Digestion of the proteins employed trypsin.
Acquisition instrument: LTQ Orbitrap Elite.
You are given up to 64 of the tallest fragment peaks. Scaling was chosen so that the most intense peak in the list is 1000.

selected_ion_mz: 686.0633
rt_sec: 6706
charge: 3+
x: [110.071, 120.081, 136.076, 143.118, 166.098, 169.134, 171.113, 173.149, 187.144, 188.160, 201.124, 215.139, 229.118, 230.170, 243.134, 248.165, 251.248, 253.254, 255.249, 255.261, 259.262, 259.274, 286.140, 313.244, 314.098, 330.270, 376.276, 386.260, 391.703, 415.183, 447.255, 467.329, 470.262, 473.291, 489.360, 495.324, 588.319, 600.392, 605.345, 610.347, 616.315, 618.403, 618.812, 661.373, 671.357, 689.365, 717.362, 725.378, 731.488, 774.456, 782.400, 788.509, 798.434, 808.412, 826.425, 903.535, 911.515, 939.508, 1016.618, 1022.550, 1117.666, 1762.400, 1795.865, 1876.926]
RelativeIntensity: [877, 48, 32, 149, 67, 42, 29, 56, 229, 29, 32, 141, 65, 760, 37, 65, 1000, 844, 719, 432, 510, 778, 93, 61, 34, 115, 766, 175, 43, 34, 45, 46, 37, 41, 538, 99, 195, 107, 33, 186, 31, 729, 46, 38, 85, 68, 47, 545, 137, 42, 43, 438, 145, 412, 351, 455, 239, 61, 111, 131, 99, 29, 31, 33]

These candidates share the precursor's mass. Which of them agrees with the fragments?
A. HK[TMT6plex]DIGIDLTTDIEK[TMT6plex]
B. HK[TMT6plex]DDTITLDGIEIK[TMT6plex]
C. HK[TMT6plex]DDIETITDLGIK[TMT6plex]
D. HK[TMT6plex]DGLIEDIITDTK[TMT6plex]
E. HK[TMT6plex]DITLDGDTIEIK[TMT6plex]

B, namely HK[TMT6plex]DDTITLDGIEIK[TMT6plex].

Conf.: 99%
Peaks accounted for: 110.071 -> immonium H, 143.118 -> int(GI-CO), 171.113 -> int(GI), 187.144 -> int(TI-CO), 201.124 -> int(LD-CO), 215.139 -> int(TI), 229.118 -> int(LD), 230.170 -> whole tag, 243.134 -> int(IE), 248.165 -> b2^2, 286.140 -> int(LDG), 376.276 -> y1, 415.183 -> int(DGIE), 467.329 -> a2, 470.262 -> b6^2, 473.291 -> int(K[TMT6plex]D), 489.360 -> y2, 495.324 -> b2, 588.319 -> int(K[TMT6plex]DD), 600.392 -> y3-H2O, 610.347 -> b3, 618.403 -> y3, 689.365 -> int(K[TMT6plex]DDT), 725.378 -> b4, 731.488 -> y4, 788.509 -> y5, 798.434 -> a5, 808.412 -> b5-H2O, 826.425 -> b5, 903.535 -> y6, 911.515 -> a6, 939.508 -> b6, 1016.618 -> y7, 1022.550 -> b7-H2O, 1117.666 -> y8